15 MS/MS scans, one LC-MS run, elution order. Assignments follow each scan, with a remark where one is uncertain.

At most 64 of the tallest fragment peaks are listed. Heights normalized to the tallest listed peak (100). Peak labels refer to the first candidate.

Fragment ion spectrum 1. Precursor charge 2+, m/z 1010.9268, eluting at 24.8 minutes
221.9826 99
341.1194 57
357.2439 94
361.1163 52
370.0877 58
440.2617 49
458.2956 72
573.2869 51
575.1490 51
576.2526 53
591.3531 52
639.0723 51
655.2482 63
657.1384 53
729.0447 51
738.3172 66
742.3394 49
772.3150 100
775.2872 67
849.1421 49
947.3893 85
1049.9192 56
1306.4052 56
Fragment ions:
357.2439,y3+
458.2956,y4+
775.2872,b7+
1306.4052,b12+
Assignment: TVDNDDDDDGEDKETPLK (low, 60%)

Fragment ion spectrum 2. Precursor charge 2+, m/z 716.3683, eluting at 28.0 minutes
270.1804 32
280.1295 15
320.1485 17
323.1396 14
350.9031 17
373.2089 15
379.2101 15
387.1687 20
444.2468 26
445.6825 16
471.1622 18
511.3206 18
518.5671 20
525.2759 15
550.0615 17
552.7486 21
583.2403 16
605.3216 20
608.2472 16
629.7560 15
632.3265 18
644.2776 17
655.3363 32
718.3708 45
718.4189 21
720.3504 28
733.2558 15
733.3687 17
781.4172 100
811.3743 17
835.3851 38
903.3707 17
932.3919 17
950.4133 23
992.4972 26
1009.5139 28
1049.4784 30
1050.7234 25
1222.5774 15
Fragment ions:
605.3216,y6+
720.3504,y7+
835.3851,y8+
950.4133,y9+
1049.4784,y10+
270.1804,b3+
932.3919,y9-H2O+
Assignment: LVGIVDDDGGKESK (fairly high, 90%)
Modified residues: none; Elemental formula: C60H102N16O24; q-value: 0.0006

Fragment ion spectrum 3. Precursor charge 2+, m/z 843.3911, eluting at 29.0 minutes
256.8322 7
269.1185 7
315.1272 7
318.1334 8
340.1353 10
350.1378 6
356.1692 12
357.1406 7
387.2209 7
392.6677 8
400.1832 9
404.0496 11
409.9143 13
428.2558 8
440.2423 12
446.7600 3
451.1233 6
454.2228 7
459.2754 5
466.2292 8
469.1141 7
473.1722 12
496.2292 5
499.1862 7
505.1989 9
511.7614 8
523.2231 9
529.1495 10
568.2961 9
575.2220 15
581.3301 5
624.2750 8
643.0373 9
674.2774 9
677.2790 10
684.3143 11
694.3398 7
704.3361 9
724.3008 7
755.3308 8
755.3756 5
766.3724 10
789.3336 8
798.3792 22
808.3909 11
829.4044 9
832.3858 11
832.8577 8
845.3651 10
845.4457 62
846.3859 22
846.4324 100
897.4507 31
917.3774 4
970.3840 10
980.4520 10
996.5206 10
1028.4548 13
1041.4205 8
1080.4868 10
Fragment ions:
440.2423,y3+
568.2961,y4+
798.3792,y6+
897.4507,y7+
996.5206,y8+
575.2220,b6+
789.3336,b8+
Assignment: GSDSVEDVVETQHQR (fairly high, 90%)
Modified residues: none; Elemental formula: C67H108N22O29; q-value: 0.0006

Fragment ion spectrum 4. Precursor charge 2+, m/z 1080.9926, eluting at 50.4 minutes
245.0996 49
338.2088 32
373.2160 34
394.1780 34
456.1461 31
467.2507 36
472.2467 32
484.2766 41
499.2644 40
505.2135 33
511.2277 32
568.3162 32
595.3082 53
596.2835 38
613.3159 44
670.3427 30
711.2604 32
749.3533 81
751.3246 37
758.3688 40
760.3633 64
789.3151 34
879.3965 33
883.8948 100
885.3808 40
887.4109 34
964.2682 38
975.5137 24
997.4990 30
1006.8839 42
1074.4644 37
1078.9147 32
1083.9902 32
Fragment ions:
595.3082,y5+
758.3688,y6+
887.4109,y7+
484.2766,b4+
613.3159,b5+
670.3427,b6+
338.2088,b3-NH3+
467.2507,b4-NH3+
596.2835,b5-NH3+
Assignment: QILEEGSSSDIDEYYADVK (fairly high, 90%)
Modified residues: none; Elemental formula: C93H141N21O38; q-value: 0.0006

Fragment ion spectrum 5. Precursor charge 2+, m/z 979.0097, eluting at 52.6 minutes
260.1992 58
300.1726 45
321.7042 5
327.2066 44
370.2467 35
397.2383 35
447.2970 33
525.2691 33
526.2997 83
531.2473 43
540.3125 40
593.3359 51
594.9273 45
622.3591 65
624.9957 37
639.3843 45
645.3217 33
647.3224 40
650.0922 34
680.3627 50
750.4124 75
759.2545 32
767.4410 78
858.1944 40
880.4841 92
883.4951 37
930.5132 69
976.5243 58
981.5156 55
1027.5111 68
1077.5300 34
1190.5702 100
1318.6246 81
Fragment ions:
260.1992,y2+
593.3359,y5+
680.3627,y6+
880.4841,y8+
1027.5111,y9+
1190.5702,y10+
1318.6246,y11+
526.2997,b5+
639.3843,b6+
767.4410,b7+
930.5132,b8+
1077.5300,b9+
622.3591,b6-NH3+
750.4124,b7-NH3+
Assignment: LAVNQLQYM[Oxidation]SLSM[Oxidation]SVIK (high, 99%)
Modified residues: oxidation on M9 and oxidation on M13; Elemental formula: C85H145N21O27S2; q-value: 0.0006

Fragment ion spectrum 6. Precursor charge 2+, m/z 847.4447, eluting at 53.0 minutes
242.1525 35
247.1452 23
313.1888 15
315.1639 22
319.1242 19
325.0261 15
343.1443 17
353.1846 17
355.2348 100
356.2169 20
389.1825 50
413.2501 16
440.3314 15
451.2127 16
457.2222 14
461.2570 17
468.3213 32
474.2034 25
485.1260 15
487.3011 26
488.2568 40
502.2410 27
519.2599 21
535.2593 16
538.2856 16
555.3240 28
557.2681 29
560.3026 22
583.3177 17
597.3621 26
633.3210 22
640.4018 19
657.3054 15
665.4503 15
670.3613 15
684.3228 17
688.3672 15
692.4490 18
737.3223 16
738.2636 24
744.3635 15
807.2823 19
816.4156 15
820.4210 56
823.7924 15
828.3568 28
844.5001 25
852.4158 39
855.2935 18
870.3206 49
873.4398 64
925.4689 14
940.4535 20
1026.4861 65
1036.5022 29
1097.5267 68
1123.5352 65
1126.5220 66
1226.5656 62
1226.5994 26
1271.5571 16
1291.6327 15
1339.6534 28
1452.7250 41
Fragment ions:
852.4158,y7+
1026.4861,y9+
1097.5267,y10+
1226.5656,y11+
1339.6534,y12+
1452.7250,y13+
242.1525,b2+
355.2348,b3+
468.3213,b4+
597.3621,b5+
356.2169,internal LLE
Assignment: LQLLEASSSEFNVTR (fairly high, 90%)
Modified residues: none; Elemental formula: C73H120N20O26; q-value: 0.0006

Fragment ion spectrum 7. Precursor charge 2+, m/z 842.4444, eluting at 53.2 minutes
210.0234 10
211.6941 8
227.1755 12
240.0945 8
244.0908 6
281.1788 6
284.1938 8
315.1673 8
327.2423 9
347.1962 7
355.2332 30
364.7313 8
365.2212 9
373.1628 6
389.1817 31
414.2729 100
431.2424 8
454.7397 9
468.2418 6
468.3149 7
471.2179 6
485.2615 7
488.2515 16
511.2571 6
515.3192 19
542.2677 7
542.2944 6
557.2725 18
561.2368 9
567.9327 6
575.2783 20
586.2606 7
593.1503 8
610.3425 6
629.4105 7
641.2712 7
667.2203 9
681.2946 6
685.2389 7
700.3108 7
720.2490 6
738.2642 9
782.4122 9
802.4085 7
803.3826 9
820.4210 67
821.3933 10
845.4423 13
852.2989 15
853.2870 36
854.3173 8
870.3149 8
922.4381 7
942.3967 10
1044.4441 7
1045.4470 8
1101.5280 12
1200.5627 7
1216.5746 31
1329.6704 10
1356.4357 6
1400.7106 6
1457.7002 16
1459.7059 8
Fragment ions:
414.2729,y4+
515.3192,y5+
1101.5280,y10+
1216.5746,y11+
1329.6704,y12+
1400.7106,y13+
1457.7002,y14+
227.1755,b2+
284.1938,b3+
355.2332,b4+
468.3149,b5+
542.2677,y10-H2O++
Assignment: IIGALDDDENLTPLGK (fairly high, 90%)
Modified residues: none; Elemental formula: C73H122N18O27; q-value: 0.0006

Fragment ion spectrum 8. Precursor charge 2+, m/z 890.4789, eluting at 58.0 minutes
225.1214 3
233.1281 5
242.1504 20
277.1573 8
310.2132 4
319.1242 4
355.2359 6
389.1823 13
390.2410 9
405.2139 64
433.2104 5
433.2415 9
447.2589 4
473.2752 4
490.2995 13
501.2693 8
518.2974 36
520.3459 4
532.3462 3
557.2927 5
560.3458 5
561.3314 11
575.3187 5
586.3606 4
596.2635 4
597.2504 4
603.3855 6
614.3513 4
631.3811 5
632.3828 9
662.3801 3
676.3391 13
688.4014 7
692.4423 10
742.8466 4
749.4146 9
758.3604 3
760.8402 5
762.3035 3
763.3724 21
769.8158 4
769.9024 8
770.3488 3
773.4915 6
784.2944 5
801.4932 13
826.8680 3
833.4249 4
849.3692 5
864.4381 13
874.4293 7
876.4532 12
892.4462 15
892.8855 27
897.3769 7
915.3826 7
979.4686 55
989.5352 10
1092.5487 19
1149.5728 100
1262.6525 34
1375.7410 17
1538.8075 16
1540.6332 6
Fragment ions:
490.2995,y4+
561.3314,y5+
662.3801,y6+
749.4146,y7+
864.4381,y8+
979.4686,y9+
1092.5487,y10+
1149.5728,y11+
1262.6525,y12+
1375.7410,y13+
1538.8075,y14+
769.9024,y14++
242.1504,b2+
405.2139,b3+
518.2974,b4+
631.3811,b5+
688.4014,b6+
801.4932,b7+
473.2752,y4-NH3+
225.1214,b2-NH3+
501.2693,b4-NH3+
614.3513,b5-NH3+
603.3855,a5+
773.4915,a7+
390.2410,internal YLL
447.2589,internal YLLG
Assignment: LQYLLGIDDSTATTLR (high, 99%)
Modified residues: none; Elemental formula: C78H130N20O27; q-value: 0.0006; Protein match: Protein TIC110, chloroplastic (AN1_LOCUS753, A0A654E9F5); Location: 983-998; Species: Arabidopsis thaliana

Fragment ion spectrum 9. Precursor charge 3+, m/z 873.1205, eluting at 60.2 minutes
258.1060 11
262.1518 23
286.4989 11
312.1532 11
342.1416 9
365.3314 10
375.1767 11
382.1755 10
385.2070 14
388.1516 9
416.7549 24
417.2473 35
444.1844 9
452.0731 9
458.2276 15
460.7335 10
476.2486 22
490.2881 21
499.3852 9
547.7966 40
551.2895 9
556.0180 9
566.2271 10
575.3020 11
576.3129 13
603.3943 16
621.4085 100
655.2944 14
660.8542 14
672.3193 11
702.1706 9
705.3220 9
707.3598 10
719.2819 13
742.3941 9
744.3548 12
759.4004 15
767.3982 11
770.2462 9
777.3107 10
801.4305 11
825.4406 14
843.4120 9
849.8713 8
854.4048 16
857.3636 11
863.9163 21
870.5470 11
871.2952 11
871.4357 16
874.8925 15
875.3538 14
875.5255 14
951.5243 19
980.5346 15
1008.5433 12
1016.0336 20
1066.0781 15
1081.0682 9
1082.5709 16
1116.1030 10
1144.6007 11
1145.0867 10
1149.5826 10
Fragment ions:
767.3982,y7+
1149.5826,y11+
575.3020,y11++
980.5346,y19++
1016.0336,y20++
1116.1030,y22++
1144.6007,y23++
458.2276,b5+
312.1532,b3-H2O+
854.4048,b9-NH3+
Assignment: DTLGAEAVNLVAGEKPADVYSGIATR (fairly high, 90%)
Modified residues: none; Elemental formula: C113H185N31O40; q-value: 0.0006

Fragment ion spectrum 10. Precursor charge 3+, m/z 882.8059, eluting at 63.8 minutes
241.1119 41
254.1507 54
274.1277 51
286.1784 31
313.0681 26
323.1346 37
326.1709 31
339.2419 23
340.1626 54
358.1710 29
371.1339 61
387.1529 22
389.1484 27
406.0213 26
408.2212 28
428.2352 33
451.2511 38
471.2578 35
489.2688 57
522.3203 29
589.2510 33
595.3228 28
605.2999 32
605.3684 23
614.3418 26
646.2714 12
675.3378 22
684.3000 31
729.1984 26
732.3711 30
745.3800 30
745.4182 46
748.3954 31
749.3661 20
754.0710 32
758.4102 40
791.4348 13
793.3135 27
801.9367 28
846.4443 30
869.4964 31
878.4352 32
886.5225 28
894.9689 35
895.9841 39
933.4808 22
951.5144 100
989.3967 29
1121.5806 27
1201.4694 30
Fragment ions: no assignments
Assignment: not identified

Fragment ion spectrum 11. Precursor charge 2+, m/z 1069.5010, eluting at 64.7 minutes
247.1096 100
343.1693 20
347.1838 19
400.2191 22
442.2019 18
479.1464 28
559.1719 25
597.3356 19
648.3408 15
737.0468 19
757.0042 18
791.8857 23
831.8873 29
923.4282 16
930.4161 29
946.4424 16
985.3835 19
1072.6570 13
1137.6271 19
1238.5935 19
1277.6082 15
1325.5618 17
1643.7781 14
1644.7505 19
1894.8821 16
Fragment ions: no assignments
Assignment: no peptide assigned

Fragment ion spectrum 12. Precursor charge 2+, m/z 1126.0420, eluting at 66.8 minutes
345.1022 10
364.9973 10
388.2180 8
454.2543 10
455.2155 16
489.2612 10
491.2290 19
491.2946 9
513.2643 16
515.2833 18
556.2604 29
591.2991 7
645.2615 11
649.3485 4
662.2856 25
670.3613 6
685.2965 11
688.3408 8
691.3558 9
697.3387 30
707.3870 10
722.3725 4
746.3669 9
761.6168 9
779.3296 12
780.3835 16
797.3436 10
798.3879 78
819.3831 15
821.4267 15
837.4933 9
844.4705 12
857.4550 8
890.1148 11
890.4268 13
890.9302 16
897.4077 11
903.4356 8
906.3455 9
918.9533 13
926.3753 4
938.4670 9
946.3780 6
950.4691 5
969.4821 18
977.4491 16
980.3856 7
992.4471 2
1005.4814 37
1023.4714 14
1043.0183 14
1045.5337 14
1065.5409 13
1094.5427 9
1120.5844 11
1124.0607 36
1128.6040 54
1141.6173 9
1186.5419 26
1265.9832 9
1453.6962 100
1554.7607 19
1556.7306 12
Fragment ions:
819.3831,y7+
1023.4714,y9+
1186.5419,y10+
1453.6962,y13+
697.3387,b6+
798.3879,b7+
1065.5409,b10+
780.3835,b7-H2O+
455.2155,internal IPED
556.2604,internal PEDLT
Assignment: EIPEDLTPGLYGFTEADLDR (fairly high, 90%)
Modified residues: none; Elemental formula: C100H151N23O36; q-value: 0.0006

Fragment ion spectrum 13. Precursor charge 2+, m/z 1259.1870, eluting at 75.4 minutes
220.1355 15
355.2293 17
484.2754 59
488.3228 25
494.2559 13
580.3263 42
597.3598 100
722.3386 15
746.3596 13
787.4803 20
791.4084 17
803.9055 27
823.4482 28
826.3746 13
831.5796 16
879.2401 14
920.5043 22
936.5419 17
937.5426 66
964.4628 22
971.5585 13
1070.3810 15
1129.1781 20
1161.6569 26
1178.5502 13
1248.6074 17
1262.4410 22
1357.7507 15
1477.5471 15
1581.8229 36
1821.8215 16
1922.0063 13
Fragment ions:
488.3228,y4+
787.4803,y6+
1581.8229,y14+
791.4084,y14++
355.2293,b3+
484.2754,b4+
597.3598,b5+
823.4482,b7+
936.5419,b8+
1161.6569,b10+
580.3263,b5-NH3+
Assignment: QLIELPELPQPESAGQLWLTVR (fairly high, 90%)
Modified residues: none; Elemental formula: C115H185N29O34; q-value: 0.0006; Protein match: Beta-galactosidase (lacZ, P00722); Location: 679-700; Species: Escherichia coli

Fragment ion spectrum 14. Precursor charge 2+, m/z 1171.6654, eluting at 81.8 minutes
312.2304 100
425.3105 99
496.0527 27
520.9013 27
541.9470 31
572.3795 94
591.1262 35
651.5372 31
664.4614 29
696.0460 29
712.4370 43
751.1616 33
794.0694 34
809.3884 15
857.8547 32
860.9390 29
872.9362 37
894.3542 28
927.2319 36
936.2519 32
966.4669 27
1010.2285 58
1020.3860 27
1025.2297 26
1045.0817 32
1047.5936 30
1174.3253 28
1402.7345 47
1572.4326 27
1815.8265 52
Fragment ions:
1402.7345,y13+
312.2304,b3+
425.3105,b4+
572.3795,b5+
Assignment: VIVLFPLSASVELNSLGEDVLK (low, 60%)

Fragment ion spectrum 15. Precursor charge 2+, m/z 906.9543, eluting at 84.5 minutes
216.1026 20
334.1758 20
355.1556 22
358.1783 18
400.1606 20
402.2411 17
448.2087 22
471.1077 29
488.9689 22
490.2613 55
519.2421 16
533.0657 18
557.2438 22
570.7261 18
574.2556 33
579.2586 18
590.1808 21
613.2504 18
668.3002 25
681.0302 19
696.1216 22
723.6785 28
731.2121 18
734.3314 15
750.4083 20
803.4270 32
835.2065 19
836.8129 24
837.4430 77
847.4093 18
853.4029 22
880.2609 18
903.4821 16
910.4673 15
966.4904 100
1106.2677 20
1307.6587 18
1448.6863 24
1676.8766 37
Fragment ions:
490.2613,y4+
750.4083,y6+
837.4430,y7+
966.4904,y8+
1307.6587,y11+
334.1758,b3+
734.3314,b7+
847.4093,b8+
Assignment: GYLDGDLIESFLDLSR (fairly high, 90%)
Modified residues: none; Elemental formula: C81H125N19O28; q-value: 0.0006

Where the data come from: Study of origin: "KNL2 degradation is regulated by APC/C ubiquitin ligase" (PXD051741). The sample was prepared from Arabidopsis thaliana. Recorded for this sample: extract: IgG bead affinity purification, in-gel tryptic digest. Protein cleavage by trypsin. For these measurements the instrument was maXis.